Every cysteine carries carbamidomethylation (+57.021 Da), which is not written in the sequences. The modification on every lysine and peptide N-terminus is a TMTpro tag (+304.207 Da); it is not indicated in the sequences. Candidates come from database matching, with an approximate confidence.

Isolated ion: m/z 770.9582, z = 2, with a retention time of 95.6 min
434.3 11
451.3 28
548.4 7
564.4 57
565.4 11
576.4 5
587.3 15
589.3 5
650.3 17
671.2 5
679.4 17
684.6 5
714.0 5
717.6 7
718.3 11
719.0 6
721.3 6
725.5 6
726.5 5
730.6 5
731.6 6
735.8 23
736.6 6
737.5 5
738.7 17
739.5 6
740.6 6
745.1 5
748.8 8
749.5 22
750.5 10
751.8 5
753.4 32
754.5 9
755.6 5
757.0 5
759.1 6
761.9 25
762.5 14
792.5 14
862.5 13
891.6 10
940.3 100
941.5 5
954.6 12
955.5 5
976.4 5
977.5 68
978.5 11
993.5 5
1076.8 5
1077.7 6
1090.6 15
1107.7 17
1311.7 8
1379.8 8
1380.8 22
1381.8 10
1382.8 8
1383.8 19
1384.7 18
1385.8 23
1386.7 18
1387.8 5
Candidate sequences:
1. ESEVLDLK (99%)
Elemental formula: C56[13C]14H119N11[15N]4O22 | Calculated mass: 1539.9005 Da | Precursor error: +0.9 ppm | Bond coverage: 6 of 7 | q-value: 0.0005 | Source protein: Pericentrin (PCNT, O95613) | Residues: 1652-1659 | Taxon: Homo sapiens
Labelled peaks:
434.3	b1
451.3	y1
564.4	y2
565.4	y2 isotope
650.3	b3
679.4	y3
721.3	a4
749.5	b4
750.5	b4 isotope
761.9	parent-H2O++
792.5	y4
862.5	b5
891.6	y5
977.5	b6
978.5	b6 isotope
1090.6	b7
1107.7	y7

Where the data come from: Organism(s): Homo sapiens. The study asks which host proteins associate with Zika virus subgenomic flaviviral RNA (sfRNA) during infection. HEK293 cells expressing a BoxB-tagged sfRNA or a control RNA motif together with the BASU biotin ligase were infected with Zika virus or mock-infected, and biotinylated proteins were captured on streptavidin and quantified by isobaric-labelled LC-MS/MS. The sample: strain: HEK293; material: streptavidin pulldown of cell lysate; extract: biotinylated proteins (BASU proximity labelling, streptavidin enrichment); mixed conditions: ZIKV sfRNA-BoxB or control RNA motif, Zika virus or mock infection. The proteins had been digested by trypsin. The spectra come from Q Exactive HF, and fragmentation was by CID. Fragments were measured at unit resolution, so match them within 0.5 m/z.